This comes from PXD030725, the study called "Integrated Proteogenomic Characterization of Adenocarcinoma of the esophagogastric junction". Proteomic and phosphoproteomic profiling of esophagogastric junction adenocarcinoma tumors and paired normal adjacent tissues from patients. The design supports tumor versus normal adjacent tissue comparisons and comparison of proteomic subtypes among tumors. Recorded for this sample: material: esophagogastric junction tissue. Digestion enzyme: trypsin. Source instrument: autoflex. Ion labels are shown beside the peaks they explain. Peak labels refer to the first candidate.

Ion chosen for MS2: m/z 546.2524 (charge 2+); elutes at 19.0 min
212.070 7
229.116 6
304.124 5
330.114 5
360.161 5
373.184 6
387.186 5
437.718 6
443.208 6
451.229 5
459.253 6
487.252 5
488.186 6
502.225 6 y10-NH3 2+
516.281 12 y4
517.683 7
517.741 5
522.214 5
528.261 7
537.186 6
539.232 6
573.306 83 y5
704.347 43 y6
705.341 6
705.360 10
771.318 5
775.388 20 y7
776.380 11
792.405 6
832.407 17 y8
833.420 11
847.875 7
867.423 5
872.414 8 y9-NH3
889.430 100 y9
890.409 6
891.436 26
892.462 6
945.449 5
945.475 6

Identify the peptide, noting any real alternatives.
AMGGAMGINNR (99%)